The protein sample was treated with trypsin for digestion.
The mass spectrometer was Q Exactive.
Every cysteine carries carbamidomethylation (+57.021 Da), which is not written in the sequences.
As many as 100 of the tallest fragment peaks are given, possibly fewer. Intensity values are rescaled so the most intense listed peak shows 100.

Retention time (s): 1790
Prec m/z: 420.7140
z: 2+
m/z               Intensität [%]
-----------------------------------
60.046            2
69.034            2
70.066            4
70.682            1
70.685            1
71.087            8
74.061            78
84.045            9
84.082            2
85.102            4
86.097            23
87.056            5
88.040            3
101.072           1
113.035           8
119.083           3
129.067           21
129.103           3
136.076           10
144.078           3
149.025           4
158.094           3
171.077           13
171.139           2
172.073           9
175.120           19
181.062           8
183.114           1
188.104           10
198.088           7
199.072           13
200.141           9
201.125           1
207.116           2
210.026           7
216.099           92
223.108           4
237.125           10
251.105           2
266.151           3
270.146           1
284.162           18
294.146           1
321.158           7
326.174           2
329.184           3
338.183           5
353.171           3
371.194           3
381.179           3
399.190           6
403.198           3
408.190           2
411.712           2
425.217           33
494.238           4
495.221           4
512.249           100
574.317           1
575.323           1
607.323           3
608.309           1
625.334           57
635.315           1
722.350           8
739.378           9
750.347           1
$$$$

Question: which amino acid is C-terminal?
Arginine, symbol R.

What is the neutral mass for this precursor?
The neutral mass is 839.413 Da, from (m/z − 1.00728) × 2.

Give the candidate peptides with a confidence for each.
{"TNISSYR": "99%"}

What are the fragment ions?
immonium S = 60.046; a1 = 74.061; immonium L/I = 86.097; immonium N = 87.056; immonium Y = 136.076; y1-NH3 = 158.094; y1 = 175.120; int IS-H2O = 183.114; a2 = 188.104; b2-H2O = 198.088; b2-NH3 = 199.072; int IS = 201.125; b2 = 216.099; int SY-CO = 223.108; int SY = 251.105; y2-NH3 = 321.158; b3 = 329.184; y2 = 338.183; b4-NH3 = 399.190; y3-NH3 = 408.190; parent-H2O 2+ = 411.712; y3 = 425.217; y4-H2O = 494.238; y4-NH3 = 495.221; y4 = 512.249; y5-H2O = 607.323; y5-NH3 = 608.309; y5 = 625.334; y6-NH3 = 722.350; y6 = 739.378

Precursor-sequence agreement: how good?
-0.3 ppm, based on a calculated m/z of 420.7141.

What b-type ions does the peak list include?
b2 and b3.

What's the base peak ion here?
m/z 512.249 represents y4, namely the last 4 residues (SSYR), charge 1+.